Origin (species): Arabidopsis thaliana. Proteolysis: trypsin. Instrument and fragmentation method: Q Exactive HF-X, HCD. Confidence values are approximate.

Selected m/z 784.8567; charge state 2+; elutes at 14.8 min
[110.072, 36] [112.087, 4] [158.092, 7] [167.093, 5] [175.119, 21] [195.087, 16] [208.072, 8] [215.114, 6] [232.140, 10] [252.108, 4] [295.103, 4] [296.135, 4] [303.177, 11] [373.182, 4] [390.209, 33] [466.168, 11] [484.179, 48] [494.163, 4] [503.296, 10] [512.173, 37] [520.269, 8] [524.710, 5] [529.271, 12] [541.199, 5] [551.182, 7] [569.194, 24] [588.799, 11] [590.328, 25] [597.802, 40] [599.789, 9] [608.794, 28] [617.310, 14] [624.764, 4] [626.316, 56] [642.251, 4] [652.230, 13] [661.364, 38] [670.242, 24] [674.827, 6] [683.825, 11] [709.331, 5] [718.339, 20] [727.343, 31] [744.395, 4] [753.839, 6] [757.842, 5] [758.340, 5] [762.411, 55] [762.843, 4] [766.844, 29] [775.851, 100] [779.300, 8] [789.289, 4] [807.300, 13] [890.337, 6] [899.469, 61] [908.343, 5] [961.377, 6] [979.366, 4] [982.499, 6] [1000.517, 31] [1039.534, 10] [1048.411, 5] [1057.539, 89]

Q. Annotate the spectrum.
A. 175.119 is y1 +R; 232.140 is y2 +G; 303.177 is y3 +A; 390.209 is y4 +S; 503.296 is y5 +I; 590.328 is y6 +S; 661.364 is y7 +A; 762.411 is y8 +T; 899.469 is y9 +H; 1000.517 is y10 +T; 1057.539 is y11 +G; 529.271 is y11²⁺; 597.802 is y12²⁺ +H; 626.316 is y13²⁺ +G; 683.825 is y14²⁺ +D; 727.343 is y15²⁺ +S; 512.173 is b5; 569.194 is b6 +G; 670.242 is b7 +T; 807.300 is b8 +H; 908.343 is b9 +T; 158.092 is y1-NH3; 215.114 is y2-NH3; 373.182 is y4-NH3; 744.395 is y8-H2O; 982.499 is y10-H2O; 1039.534 is y11-H2O; 520.269 is y11-H2O²⁺; 588.799 is y12-H2O²⁺; 617.310 is y13-H2O²⁺; 674.827 is y14-H2O²⁺; 718.339 is y15-H2O²⁺; 494.163 is b5-H2O; 551.182 is b6-H2O; 652.230 is b7-H2O; 789.289 is b8-H2O; 890.337 is b9-H2O; 961.377 is b10-H2O; 1048.411 is b11-H2O; 524.710 is b11-H2O²⁺; 624.764 is b13-H2O²⁺; 484.179 is a5; 541.199 is a6; 642.251 is a7; 775.851 is precursor-H2O²⁺; 167.093 is internal-GH-CO; 195.087 is internal-GH; 252.108 is internal-GHG; 296.135 is internal-HGT; 110.072 is immonium H; 112.087 is immonium R-NH3

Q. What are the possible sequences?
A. DSDGHGTHTASISAGR, 0.99